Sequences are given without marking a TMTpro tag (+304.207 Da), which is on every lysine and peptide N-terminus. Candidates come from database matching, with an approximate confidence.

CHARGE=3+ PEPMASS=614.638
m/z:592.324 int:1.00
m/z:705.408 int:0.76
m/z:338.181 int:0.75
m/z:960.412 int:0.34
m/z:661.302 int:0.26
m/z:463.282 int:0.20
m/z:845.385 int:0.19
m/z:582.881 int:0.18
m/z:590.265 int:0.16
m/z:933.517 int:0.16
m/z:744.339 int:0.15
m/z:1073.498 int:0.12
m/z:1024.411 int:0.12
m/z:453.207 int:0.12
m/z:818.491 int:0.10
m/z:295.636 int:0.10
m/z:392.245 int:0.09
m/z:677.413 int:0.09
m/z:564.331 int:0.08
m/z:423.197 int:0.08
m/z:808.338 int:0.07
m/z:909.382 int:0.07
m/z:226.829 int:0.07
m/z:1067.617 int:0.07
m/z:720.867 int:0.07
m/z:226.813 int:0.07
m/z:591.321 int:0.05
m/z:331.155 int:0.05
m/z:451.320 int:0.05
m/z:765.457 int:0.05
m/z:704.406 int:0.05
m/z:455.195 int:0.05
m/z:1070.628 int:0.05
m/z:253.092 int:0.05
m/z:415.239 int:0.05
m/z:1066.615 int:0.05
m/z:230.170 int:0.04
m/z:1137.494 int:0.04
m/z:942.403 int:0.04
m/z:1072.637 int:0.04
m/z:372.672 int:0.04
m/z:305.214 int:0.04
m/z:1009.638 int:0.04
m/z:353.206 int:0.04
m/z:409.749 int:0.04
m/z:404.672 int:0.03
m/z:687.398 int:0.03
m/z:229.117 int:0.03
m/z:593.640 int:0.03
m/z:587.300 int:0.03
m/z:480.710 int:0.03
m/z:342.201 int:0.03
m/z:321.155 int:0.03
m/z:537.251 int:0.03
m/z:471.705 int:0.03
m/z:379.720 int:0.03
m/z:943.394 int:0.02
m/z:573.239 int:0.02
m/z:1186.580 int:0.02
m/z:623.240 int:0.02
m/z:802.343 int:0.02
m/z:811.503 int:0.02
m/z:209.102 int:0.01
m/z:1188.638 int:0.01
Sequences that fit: {"SAELLDTM(+15.99)AHDYR": 0.99}
Modifications: oxidation on M8
Molecular formula: C72[13C]7H125N19[15N]2O27S
Theoretical neutral mass: 1840.8950 Da
Cleavages seen: 11 of 12
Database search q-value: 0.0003
Stretches of unproven order: Y12-R13
Peaks accounted for: int AH = 209.102 | int LD = 229.117 | int HD = 253.092 | y4^2+ = 295.636 | intact tag = 305.214 | y2-17 = 321.155 | y5^2+ = 331.155 | y2 = 338.181 | int LLD = 342.201 | y6-64^2+ = 372.672 | b1 = 392.245 | y6^2+ = 404.672 | y7-64^2+ = 423.197 | y3 = 453.207 | y7^2+ = 455.195 | b2 = 463.282 | a3 = 564.331 | y4-17 = 573.239 | y4 = 590.265 | b3 = 592.324 | y5 = 661.302 | a4 = 677.413 | b4-18 = 687.398 | b4 = 705.408 | y6-64 = 744.339 | y6 = 808.338 | b5 = 818.491 | y7-64 = 845.385 | y7 = 909.382 | b6 = 933.517 | y8-64 = 960.412 | y8 = 1024.411 | y9-64 = 1073.498 | y9 = 1137.494 | y10-64 = 1186.580 | b9-64 = 1188.638

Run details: Cleaved with trypsin. MS used: Orbitrap Fusion Lumos.